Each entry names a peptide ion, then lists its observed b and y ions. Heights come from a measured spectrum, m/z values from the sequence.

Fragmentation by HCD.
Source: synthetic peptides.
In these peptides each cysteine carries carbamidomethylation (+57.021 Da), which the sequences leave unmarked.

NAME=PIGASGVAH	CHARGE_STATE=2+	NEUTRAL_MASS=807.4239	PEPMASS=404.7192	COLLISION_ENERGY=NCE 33
M/Z	rel_int	assignment
156.077	10000	y1+
211.144	900	b2+
227.114	5098	y2+
268.166	800	b3+
326.182	500	y3+
339.203	300	b4+
383.204	600	y4+
470.236	1100	y5+
483.256	200	b6+
541.273	300	y6+
598.294	3799	y7+
711.378	1200	y8+

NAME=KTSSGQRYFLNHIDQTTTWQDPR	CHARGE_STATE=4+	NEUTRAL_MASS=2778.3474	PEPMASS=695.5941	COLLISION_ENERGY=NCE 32
M/Z	rel_int	assignment
159.095	1200	b3++
175.119	900	y1+
230.150	100	b2+
272.172	10000	y2+
473.909	200	b12+++
515.257	300	y4+
549.946	400	b14+++
592.632	100	b15+++
641.831	500	b11++
701.337	500	y5+
710.360	600	b12++
766.902	200	b13++
802.384	400	y6+
824.416	400	b14++
884.425	200	y22+++
888.445	200	b15++
903.432	300	y7+
1004.480	200	y8+
1040.016	100	b18++
1132.538	100	y9+
1247.565	200	y10+

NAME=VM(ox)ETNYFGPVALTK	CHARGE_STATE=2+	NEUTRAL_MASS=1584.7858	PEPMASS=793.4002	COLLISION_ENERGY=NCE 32
M/Z	rel_int	assignment
147.113	1250	y1+
247.111	7222	b2+
248.160	3750	y2+
361.245	2917	y3+
376.154	3057	b3+
432.282	4443	y4+
477.201	1111	b4+
531.350	278	y5+
591.244	972	b5+
628.403	3889	y6+
685.424	10000	y7+
743.866	417	y13++
754.308	833	b6+
832.493	8472	y8+
901.376	278	b7+
958.398	278	b8+
995.556	3750	y9+
1109.599	3333	y10+
1210.647	3333	y11+
1339.689	4167	y12+

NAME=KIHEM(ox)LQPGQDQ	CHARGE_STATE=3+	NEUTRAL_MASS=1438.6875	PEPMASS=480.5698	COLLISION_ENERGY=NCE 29
M/Z	rel_int	assignment
147.076	7363	y1+
242.186	220	b2+
262.103	4724	y2+
328.165	330	b5++
379.245	989	b3+
384.707	1099	b6++
390.162	220	y3+
448.737	10000	b7++
497.263	989	b8++
508.288	439	b4+
525.774	4175	b9++
544.236	1648	y5+
589.803	2637	b10++
647.316	2527	b11++
768.407	1318	b6+
896.466	7471	b7+
1050.540	549	b9+

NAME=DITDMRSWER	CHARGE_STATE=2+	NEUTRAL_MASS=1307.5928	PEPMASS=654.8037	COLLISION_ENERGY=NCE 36
M/Z	rel_int	assignment
175.119	4900	y1+
229.118	1700	b2+
304.162	400	y2+
330.166	500	b3+
432.711	10000	y6++
445.193	200	b4+
490.241	600	y3+
540.748	300	y8++
577.273	1801	y4+
597.290	4800	y9++
732.334	200	b6+
819.367	200	b7+
1005.446	400	b8+
1134.488	900	b9+

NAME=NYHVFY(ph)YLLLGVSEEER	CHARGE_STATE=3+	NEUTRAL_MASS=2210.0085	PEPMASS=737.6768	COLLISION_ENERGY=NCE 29
M/Z	rel_int	assignment
175.119	500	y1+
304.162	300	y2+
415.172	200	b3+
433.204	500	y3+
452.673	300	b6++
459.730	200	y8++
514.241	200	b4+
534.205	800	b7++
562.247	1100	y4+
590.747	1400	b8++
647.289	900	b9++
649.279	3201	y5+
661.309	300	b5+
732.342	300	b11++
748.347	1899	y6+
805.369	10000	y7+
904.339	1899	b6+
918.453	3701	y8+
1031.537	800	y9+
1067.402	4399	b7+
1180.486	5400	b8+
1293.570	2200	b9+

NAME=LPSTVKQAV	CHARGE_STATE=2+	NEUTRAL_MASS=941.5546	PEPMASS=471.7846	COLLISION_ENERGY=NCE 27
M/Z	rel_int	assignment
118.086	500	y1+
189.123	400	y2+
211.144	1000	b2+
298.176	200	b3+
317.182	200	y3+
413.245	600	b8++
415.243	10000	y8++
445.277	600	y4+
498.292	200	b5+
544.345	400	y5+
626.387	200	b6+
645.393	600	y6+
732.425	2200	y7+
754.446	200	b7+
825.483	300	b8+
829.478	1000	y8+